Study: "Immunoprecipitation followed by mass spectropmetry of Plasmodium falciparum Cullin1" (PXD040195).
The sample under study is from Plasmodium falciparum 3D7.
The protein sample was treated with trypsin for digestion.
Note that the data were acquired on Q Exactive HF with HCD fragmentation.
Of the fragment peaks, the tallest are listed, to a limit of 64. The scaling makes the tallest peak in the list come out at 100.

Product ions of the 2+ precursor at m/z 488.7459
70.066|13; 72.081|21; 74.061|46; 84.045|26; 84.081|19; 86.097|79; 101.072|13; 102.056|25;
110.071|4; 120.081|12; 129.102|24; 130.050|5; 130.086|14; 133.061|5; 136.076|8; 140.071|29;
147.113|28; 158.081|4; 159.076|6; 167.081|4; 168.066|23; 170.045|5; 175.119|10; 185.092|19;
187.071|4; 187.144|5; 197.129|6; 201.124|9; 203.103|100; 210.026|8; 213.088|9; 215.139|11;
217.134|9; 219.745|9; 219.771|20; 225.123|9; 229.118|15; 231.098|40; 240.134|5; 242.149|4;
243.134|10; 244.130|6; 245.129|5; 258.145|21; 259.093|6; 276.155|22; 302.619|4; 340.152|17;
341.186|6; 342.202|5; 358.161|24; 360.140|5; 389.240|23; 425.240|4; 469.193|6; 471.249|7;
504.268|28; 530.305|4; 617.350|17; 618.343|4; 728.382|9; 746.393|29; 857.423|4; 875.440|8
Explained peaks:
y1 +K 147.113
y2 +E 276.155
y3 +L 389.240
y4 +D 504.268
y5 +I 617.350
y6 +E 746.393
y7 +E 875.440
b2 +TE 231.098
b3 +E 360.140
y1-H2O 129.102
y1-NH3 130.086
y2-H2O 258.145
y6-H2O 728.382
y7-H2O 857.423
b2-H2O 213.088
a1 74.061
a2 203.103
ID-CO internal 201.124
EI-CO internal 215.139
EI-H2O internal 225.123
ID internal 229.118
EI internal 243.134
EE internal 259.093
EID-H2O internal 340.152
IDL internal 342.202
EID internal 358.161
EIDL internal 471.249
Imm-E-H2O 84.045
Imm-K-NH3 84.081
Imm-L/I 86.097
Imm-E 102.056
Match: TEEIDLEK
Confidence in the match: 99%
Alternatives: n/a
Mods: none | Elemental formula: C41H69N9O18 | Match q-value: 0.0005 | From protein: Proliferation-associated protein 2g4, putative (PF3D7_1428300, Q8ILI2) | Residues: 9-16 | Protein's organism: Plasmodium falciparum | Neutral mass: 975.477 Da